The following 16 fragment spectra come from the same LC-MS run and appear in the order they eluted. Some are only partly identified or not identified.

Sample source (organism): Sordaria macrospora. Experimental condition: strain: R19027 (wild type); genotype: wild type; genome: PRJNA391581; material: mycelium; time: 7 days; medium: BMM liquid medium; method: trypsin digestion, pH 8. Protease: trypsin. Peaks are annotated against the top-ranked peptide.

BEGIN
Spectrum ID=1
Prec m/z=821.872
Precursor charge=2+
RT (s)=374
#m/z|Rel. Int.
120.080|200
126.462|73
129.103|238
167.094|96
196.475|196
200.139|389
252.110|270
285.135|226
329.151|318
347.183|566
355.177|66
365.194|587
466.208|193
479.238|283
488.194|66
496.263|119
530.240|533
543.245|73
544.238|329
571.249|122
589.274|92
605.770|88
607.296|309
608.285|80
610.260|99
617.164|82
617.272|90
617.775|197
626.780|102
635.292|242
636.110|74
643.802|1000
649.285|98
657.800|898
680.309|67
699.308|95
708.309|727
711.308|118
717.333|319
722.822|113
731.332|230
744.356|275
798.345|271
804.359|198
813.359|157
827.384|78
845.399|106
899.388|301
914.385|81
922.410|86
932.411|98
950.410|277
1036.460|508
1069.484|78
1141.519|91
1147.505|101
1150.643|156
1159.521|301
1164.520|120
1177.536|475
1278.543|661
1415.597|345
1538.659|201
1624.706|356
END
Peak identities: 329.151 y2, 466.208 y3, 610.260 y5, 711.308 y6, 798.345 y7, 899.388 y8, 1036.460 y9, 1164.520 y10, 1278.543 y11, 1415.597 y12, 708.309 y12^2, 365.194 b3, 479.238 b4, 607.296 b5, 744.356 b6, 845.399 b7, 1177.536 b11, 589.274 b11^2, 657.800 b12^2, 731.332 b13^2, 699.308 y12-18^2, 347.183 b3-18, 827.384 b7-18, 1159.521 b11-18, 649.285 b12-17^2, 722.822 b13-17^2, 200.139 a2, 813.359 p-17^2, 252.110 int. HN, 285.135 int. HF, 120.080 F immonium
Suggested sequence: NIHNQHTSTSGHFY (99%)

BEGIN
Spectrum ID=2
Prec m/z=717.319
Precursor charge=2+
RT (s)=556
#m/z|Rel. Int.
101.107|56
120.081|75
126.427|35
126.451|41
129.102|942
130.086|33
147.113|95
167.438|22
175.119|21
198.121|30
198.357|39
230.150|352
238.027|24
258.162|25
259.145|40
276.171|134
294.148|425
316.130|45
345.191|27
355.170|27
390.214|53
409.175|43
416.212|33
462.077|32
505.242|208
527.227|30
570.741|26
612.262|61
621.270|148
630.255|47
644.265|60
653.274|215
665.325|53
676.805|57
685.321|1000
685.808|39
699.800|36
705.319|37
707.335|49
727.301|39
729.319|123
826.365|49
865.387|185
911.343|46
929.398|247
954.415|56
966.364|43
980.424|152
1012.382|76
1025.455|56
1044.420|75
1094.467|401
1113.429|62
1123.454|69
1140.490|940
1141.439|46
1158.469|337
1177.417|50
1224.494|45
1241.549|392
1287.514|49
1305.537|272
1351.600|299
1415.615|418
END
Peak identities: 147.113 y1, 294.148 y2, 409.175 y3, 707.335 y6, 929.398 y8, 1044.420 y9, 1158.469 y10, 1305.537 y11, 653.274 y11^2, 276.171 b2, 390.214 b3, 505.242 b4, 727.301 b6, 826.365 b7, 954.415 b8, 1025.455 b9, 1140.490 b10, 570.741 b10^2, 1287.514 b11, 644.265 b11^2, 129.102 y1-18, 130.086 y1-17, 230.150 y2-64, 416.212 y4-64, 980.424 y9-64, 1094.467 y10-64, 1141.439 y10-17, 621.270 y11-64^2, 258.162 b2-18, 259.145 b2-17, 1123.454 b10-17, 101.107 a1, 685.321 p-64^2, 120.081 F immonium
Suggested sequence: KFNDAEVQADM[Oxidation]K plus a sodium ion in place of a proton (+21.982 Da), site not determined (90%)

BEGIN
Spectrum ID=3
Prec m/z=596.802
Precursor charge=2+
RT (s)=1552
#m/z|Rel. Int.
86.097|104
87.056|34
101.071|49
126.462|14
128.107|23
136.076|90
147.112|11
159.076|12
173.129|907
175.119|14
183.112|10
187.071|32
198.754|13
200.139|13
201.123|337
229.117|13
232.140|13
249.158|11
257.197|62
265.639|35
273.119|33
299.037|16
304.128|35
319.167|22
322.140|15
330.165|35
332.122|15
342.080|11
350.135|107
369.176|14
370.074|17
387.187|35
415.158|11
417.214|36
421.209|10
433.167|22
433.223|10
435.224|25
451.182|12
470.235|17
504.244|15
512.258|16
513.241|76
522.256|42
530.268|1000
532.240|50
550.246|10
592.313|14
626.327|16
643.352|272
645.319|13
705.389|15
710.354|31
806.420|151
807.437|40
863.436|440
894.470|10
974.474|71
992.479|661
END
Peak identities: 175.119 y1, 232.140 y2, 530.268 y5, 265.639 y5^2, 643.352 y6, 806.420 y7, 863.436 y8, 992.479 y9, 201.123 b2, 330.165 b3, 387.187 b4, 550.246 b5, 512.258 y5-18, 513.241 y5-17, 626.327 y6-17, 974.474 y9-18, 183.112 b2-18, 369.176 b4-18, 532.240 b5-18, 645.319 b6-18, 173.129 a2, 522.256 a5, 159.076 int. EG-28, 187.071 int. EG, 229.117 int. VE, 332.122 int. EGY-18, 350.135 int. EGY, 86.097 L/I immonium, 87.056 N immonium, 136.076 Y immonium
Suggested sequence: TVEGYIPSNGR (99%)

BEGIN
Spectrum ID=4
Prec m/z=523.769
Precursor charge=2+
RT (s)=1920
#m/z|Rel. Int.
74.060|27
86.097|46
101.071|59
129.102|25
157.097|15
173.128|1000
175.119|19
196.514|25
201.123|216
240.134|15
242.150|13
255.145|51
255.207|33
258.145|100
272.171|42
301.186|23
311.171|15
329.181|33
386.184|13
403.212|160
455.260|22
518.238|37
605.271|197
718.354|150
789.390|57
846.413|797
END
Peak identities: 175.119 y1, 272.171 y2, 403.212 y3, 518.238 y4, 605.271 y5, 718.354 y6, 789.390 y7, 846.413 y8, 201.123 b2, 258.145 b3, 329.181 b4, 255.145 y2-17, 386.184 y3-17, 240.134 b3-18, 311.171 b4-18, 74.060 a1, 173.128 a2, 301.186 a4, 129.102 int. VG-28, 157.097 int. VG, 242.150 int. GAL, 86.097 L/I immonium
Suggested sequence: TVGALSDMPR (99%)

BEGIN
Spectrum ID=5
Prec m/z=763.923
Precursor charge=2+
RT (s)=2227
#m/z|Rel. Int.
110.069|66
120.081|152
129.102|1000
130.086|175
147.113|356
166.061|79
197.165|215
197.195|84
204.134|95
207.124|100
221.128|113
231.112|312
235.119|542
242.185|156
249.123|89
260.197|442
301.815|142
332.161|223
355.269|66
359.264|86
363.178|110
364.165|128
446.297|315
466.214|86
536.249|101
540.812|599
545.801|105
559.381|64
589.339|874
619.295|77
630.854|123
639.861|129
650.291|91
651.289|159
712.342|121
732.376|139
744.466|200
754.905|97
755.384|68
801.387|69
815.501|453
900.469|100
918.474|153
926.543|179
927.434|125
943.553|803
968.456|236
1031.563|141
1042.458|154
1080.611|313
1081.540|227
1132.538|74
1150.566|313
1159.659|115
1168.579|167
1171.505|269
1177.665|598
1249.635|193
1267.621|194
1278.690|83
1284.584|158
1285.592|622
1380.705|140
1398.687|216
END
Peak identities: 147.113 y1, 260.197 y2, 359.264 y3, 446.297 y4, 559.381 y5, 744.466 y7, 815.501 y8, 943.553 y9, 1080.611 y10, 540.812 y10^2, 1177.665 y11, 589.339 y11^2, 639.861 y12^2, 249.123 b2, 712.342 b6, 968.456 b9, 1081.540 b10, 1168.579 b11, 1380.705 b13, 129.102 y1-18, 130.086 y1-17, 242.185 y2-18, 926.543 y9-17, 1159.659 y11-18, 630.854 y12-18^2, 231.112 b2-18, 332.161 b3-18, 1150.566 b11-18, 1249.635 b12-18, 221.128 a2, 754.905 p-18^2, 207.124 int. PH-28, 235.119 int. PH, 363.178 int. PHQ, 619.295 int. PHQANA, 110.069 H immonium, 120.081 F immonium
Suggested sequence: FTTPHQANAISVLK (99%)

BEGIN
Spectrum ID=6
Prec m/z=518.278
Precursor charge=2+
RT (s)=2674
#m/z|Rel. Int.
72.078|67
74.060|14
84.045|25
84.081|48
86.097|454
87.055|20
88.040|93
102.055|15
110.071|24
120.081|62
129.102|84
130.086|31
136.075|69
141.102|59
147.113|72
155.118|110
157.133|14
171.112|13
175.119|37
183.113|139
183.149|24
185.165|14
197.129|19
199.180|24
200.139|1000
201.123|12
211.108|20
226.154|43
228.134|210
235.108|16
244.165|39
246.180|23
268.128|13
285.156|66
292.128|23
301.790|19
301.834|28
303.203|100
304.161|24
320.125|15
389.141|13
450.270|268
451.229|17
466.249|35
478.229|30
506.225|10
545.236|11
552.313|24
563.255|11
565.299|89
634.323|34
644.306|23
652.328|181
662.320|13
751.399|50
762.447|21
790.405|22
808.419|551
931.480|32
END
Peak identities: 147.113 y1, 246.180 y2, 303.203 y3, 450.270 y4, 565.299 y5, 652.328 y6, 751.399 y7, 808.419 y8, 228.134 b2, 285.156 b3, 129.102 y1-18, 130.086 y1-17, 634.323 y6-18, 790.405 y8-18, 211.108 b2-17, 268.128 b3-17, 87.055 a1, 200.139 a2, 171.112 int. IG, 320.125 int. N[Deamidated]FG, 84.081 K-17 immonium, 86.097 L/I immonium, 120.081 F immonium
Suggested sequence: NIGVSN[Deamidated]FGVK (99%)

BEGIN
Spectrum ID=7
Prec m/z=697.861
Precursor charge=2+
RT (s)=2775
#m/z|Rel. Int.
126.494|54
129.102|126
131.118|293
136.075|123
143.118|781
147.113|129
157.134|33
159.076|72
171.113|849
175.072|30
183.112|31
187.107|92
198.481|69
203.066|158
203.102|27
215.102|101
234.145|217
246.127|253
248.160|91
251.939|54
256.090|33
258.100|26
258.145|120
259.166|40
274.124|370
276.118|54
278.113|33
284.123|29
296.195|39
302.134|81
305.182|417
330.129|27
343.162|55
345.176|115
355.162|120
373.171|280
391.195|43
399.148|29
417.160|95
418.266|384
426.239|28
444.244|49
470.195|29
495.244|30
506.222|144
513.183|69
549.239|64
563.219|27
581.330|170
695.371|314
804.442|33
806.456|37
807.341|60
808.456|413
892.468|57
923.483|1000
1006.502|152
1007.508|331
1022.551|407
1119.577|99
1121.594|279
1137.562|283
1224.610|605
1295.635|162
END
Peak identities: 147.113 y1, 234.145 y2, 305.182 y3, 418.266 y4, 581.330 y5, 695.371 y6, 808.456 y7, 923.483 y8, 1022.551 y9, 1224.610 y11, 1295.635 y12, 171.113 b2, 258.145 b3, 373.171 b4, 129.102 y1-18, 1119.577 y10-18, 355.162 b4-18, 143.118 a2, 345.176 a4, 159.076 int. AS, 175.072 int. SD-28, 187.107 int. DV-28, 203.066 int. SD, 215.102 int. DV, 278.113 int. NY, 284.123 int. SDV-18, 302.134 int. SDV, 330.129 int. DVD, 343.162 int. DLN, 391.195 int. LNY, 417.160 int. SDVD, 506.222 int. DLNY, 136.075 Y immonium
Suggested sequence: VASDVDLNYIASK (99%)

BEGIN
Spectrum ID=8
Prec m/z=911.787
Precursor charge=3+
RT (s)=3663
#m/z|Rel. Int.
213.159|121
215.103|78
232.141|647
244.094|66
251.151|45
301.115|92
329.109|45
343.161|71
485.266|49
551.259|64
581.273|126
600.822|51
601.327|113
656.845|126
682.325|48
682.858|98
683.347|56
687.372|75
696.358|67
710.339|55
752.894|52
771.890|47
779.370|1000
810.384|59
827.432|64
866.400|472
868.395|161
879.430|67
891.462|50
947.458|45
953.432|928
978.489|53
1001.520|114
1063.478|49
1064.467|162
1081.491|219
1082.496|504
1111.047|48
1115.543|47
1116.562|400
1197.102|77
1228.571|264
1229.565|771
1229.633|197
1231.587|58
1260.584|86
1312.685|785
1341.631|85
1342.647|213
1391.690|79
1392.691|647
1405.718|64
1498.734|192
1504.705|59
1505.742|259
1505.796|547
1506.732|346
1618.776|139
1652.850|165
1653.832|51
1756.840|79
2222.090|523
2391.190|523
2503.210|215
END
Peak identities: 232.141 y2, 581.273 y5, 682.325 y6, 779.370 y7, 866.400 y8, 953.432 y9, 1081.491 y10, 1228.571 y11, 1341.631 y12, 1504.705 y13, 215.103 b2, 343.161 b3, 978.489 b9, 1115.543 b10, 1391.690 b12, 696.358 b12^2, 752.894 b13^2, 1063.478 y10-18, 1064.467 y10-17, 710.339 b7-18, 244.094 int. ADG, 301.115 int. DQG, 1082.496 y10+i, 1229.565 y11+i, 1392.691 b12+i
Suggested sequence: VDQGLSQLHHLYLFQSSPTYADGR via the M+1 peak (90%); alternatively VDQGLSQ[Deamidated]LHHLYLFQSSPTYADGR (10%)
Either deamidation, or the instrument picked a heavier isotope.

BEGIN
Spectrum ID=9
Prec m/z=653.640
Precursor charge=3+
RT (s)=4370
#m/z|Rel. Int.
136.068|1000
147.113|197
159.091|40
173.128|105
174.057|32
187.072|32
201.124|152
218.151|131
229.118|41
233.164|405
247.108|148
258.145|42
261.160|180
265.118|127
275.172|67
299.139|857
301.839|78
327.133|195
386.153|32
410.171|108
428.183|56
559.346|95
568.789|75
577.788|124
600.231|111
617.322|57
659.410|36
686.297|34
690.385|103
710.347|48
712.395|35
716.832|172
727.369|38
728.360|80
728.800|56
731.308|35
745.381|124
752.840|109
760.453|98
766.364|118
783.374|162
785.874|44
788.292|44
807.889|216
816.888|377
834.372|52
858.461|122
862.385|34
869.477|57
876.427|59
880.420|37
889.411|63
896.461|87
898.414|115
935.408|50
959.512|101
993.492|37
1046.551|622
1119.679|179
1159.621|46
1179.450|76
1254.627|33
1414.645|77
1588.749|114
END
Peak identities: 147.113 y1, 218.151 y2, 659.410 y7, 760.453 y8, 577.788 y12^2, 716.832 y14^2, 766.364 y15^2, 816.888 y16^2, 898.414 y17^2, 327.133 b2, 428.183 b3, 201.124 y2-17, 568.789 y12-18^2, 1414.645 y14-18, 807.889 y16-18^2, 889.411 y17-18^2, 410.171 b3-18, 299.139 a2, 258.145 int. TVG
Suggested sequence: YYTVYDLGADTVGIATAK and a calcium ion in place of two protons (+37.947 Da), position not fixed by the fragments (90%)

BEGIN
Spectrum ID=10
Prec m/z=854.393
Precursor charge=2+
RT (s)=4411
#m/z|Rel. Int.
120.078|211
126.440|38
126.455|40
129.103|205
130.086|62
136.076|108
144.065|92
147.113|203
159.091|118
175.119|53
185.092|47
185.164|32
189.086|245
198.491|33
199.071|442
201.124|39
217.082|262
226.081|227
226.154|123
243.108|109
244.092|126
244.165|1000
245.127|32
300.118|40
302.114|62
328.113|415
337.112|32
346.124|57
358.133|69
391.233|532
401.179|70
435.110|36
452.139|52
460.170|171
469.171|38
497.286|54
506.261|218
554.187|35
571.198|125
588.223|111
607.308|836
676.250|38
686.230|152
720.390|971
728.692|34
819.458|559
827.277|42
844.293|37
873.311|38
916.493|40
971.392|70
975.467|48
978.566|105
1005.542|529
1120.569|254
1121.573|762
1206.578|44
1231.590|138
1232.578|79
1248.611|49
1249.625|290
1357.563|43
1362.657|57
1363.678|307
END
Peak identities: 147.113 y1, 244.165 y2, 391.233 y3, 506.261 y4, 607.308 y5, 720.390 y6, 819.458 y7, 1005.542 y8, 1120.569 y9, 1248.611 y10, 1362.657 y11, 217.082 b2, 346.124 b3, 460.170 b4, 588.223 b5, 129.103 y1-18, 130.086 y1-17, 226.154 y2-18, 1231.590 y10-17, 199.071 b2-18, 328.113 b3-18, 571.198 b5-17, 686.230 b6-17, 189.086 a2, 226.081 int. EN-18, 243.108 int. NQ, 244.092 int. EN, 245.127 int. FP, 302.114 int. DW, 358.133 int. NQD, 401.179 int. DWV, 159.091 W immonium
Suggested sequence: DTENQDWVITDFPK (99%)

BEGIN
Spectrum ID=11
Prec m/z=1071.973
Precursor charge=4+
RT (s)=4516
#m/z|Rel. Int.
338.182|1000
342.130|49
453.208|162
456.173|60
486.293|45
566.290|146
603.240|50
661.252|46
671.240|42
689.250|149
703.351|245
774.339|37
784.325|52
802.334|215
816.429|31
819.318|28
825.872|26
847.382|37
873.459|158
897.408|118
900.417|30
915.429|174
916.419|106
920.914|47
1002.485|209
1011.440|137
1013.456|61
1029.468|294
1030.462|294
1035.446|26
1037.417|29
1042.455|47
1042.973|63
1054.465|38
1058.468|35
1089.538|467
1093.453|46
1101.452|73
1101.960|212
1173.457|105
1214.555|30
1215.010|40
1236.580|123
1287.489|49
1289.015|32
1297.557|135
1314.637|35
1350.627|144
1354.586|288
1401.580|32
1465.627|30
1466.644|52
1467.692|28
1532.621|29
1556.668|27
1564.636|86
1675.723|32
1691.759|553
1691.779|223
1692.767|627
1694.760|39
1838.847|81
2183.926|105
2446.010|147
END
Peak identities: 338.182 y2, 453.208 y3, 566.290 y4, 703.351 y5, 816.429 y6, 873.459 y7, 1002.485 y8, 1089.538 y9, 1236.580 y10, 1466.644 y12, 1692.767 y14, 1042.455 y17^2, 1215.010 y20^2, 689.250 b6, 802.334 b7, 915.429 b8, 1029.468 b9, 1556.668 b15, 900.417 b17^2, 1101.452 b21^2, 2446.010 b23, 897.408 b25^3, 1675.723 y14-17, 671.240 b6-18, 784.325 b7-18, 1011.440 b9-18, 1297.557 b12-17, 1354.586 b13-17, 1838.847 b18-18, 1035.446 b20-17^2, 2183.926 b21-18, 1401.580 b26-17^2, 661.252 a6, 774.339 a7, 342.130 int. PED
Suggested sequence: ESDYGHLLNPSTGGQKDGDDDPFFPEDN[Deamidated]FSEGLHIDYR (65%); alternatively ESDYGHLLNPSTGGQKDGDDDPFFPEDNFSEGLHIDYR via the M+1 peak (20%)
Either deamidation, or the instrument picked a heavier isotope.

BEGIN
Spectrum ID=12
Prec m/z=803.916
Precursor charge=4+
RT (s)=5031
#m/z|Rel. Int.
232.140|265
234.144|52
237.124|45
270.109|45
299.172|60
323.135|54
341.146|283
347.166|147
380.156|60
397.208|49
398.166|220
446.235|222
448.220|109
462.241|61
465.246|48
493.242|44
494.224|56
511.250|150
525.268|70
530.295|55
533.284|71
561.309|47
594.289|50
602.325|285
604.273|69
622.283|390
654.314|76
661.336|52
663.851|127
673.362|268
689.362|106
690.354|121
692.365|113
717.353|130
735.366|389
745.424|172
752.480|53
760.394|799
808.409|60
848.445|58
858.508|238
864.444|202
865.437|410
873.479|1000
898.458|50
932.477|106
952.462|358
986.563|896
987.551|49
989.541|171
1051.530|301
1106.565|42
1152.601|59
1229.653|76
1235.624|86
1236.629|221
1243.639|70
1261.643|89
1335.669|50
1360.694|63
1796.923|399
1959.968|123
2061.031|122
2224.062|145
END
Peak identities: 234.144 y2, 397.208 y3, 525.268 y4, 654.314 y5, 864.444 y7, 1106.565 y9, 1235.624 y10, 898.458 y15^2, 745.424 b7, 858.508 b8, 989.541 b9, 1152.601 b10, 1236.629 b11-17, 1959.968 b17-17, 1335.669 b23-17^2
Suggested sequence: KSPLFTAIMYTYPINHVELEPLEQYSK via the M+1 peak (90%)

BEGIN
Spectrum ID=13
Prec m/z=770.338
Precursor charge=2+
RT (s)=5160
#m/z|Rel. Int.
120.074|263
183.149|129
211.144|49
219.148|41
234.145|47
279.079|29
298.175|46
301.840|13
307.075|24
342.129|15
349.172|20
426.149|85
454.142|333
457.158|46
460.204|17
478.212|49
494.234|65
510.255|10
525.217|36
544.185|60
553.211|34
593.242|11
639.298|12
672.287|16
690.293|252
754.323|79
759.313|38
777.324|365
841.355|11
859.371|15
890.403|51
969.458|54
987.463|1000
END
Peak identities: 234.145 y2, 349.172 y3, 478.212 y4, 593.242 y5, 690.293 y6, 777.324 y7, 890.403 y8, 987.463 y9, 494.234 y9^2, 307.075 b2, 454.142 b3, 553.211 b4, 460.204 y4-18, 672.287 y6-18, 759.313 y7-18, 969.458 y9-18, 279.079 a2, 426.149 a3, 525.217 a4, 183.149 int. PI-28, 211.144 int. PI, 298.175 int. PIS, 342.129 int. PDE, 457.158 int. PDED, 510.255 int. PISPD, 544.185 int. PDEDS, 639.298 int. PISPDE
Suggested sequence: C[Pyro-carbamidomethyl]YFVPISPDEDSK (75%)

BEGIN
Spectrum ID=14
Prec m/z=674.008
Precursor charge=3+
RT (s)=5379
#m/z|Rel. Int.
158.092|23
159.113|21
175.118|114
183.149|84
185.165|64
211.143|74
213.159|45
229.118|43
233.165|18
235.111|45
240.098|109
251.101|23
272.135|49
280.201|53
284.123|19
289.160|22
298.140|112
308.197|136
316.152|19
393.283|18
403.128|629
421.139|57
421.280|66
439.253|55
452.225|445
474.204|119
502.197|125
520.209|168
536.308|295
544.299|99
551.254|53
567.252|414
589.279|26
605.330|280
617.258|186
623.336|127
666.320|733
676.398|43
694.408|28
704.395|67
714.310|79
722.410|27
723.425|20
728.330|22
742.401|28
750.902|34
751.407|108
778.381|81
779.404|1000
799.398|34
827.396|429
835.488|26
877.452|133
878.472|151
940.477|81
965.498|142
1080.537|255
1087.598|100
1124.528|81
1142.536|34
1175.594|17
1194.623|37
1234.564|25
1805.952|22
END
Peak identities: 175.118 y1, 289.160 y2, 452.225 y3, 567.252 y4, 666.320 y5, 779.404 y6, 878.472 y7, 965.498 y8, 1080.537 y9, 750.902 y13^2, 421.139 b3, 520.209 b4, 617.258 b5, 714.310 b6, 827.396 b7, 940.477 b8, 1142.536 b10, 158.092 y1-17, 272.135 y2-17, 1175.594 y10-18, 742.401 y13-17^2, 240.098 b2-18, 403.128 b3-18, 502.197 b4-18, 1124.528 b10-18, 799.398 a7, 183.149 int. PL-28, 185.165 int. VL-28, 211.143 int. PL, 213.159 int. VL, 229.118 int. LD, 298.140 int. LDS-18, 308.197 int. PPL, 316.152 int. LDS, 421.280 int. PPLL, 439.253 int. PLLD, 536.308 int. PPLLD, 623.336 int. PPLLDS
Suggested sequence: EQM[Dioxidation]VPPLLDSVLVDYNR (90%)

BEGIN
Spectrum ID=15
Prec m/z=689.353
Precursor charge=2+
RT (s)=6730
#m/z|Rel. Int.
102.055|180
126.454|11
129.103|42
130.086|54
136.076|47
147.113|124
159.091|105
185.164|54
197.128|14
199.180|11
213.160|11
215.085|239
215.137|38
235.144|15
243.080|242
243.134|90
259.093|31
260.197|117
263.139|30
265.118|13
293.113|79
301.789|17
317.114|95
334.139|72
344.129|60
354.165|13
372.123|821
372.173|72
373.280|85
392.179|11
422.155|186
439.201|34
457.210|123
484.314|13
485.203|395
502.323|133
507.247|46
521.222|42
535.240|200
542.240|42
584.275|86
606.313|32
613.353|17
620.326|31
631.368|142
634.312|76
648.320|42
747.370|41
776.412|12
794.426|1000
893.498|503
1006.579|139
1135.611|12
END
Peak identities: 147.113 y1, 260.197 y2, 373.280 y3, 502.323 y4, 631.368 y5, 794.426 y6, 893.498 y7, 1006.579 y8, 243.080 b2, 372.123 b3, 485.203 b4, 584.275 b5, 129.103 y1-18, 130.086 y1-17, 484.314 y4-18, 613.353 y5-18, 776.412 y6-18, 215.085 a2, 344.129 a3, 457.210 a4, 185.164 int. LV-28, 213.160 int. LV, 215.137 int. EL-28, 235.144 int. VY-28, 243.134 int. EL, 259.093 int. EE, 263.139 int. VY, 265.118 int. YE-28, 293.113 int. YE, 392.179 int. VYE, 422.155 int. YEE, 521.222 int. VYEE, 535.240 int. YEEL, 102.055 E immonium, 136.076 Y immonium
Suggested sequence: C[Pyro-carbamidomethyl]VELVYEELIK (75%)

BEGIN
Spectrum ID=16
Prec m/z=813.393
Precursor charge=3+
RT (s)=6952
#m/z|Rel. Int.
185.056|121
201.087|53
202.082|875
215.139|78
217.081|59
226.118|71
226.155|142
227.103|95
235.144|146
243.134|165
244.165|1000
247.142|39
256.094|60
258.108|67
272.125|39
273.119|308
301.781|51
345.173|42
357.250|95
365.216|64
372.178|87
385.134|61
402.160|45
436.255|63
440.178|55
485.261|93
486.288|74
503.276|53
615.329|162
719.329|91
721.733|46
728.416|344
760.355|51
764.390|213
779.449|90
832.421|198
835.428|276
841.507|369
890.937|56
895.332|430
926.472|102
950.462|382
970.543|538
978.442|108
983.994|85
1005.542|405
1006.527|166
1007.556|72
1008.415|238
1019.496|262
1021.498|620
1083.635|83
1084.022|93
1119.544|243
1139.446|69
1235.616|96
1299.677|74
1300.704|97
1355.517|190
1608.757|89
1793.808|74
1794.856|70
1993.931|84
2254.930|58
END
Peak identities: 244.165 y2, 357.250 y3, 486.288 y4, 615.329 y5, 728.416 y6, 841.507 y7, 970.543 y8, 1083.635 y9, 202.082 b2, 273.119 b3, 402.160 b4, 895.332 b9, 1008.415 b10, 1139.446 b11, 1355.517 b13, 226.155 y2-18, 185.056 b2-17, 256.094 b3-17, 385.134 b4-17, 201.087 int. AE, 215.139 int. EL-28, 217.081 int. SE, 243.134 int. EL, 272.125 int. AEA, 372.178 int. ELE, 485.261 int. ELEI
Suggested sequence: SNAEADAVDLMSELEIIEELPK and a sodium ion in place of a proton (+21.982 Da), position not fixed by the fragments (90%)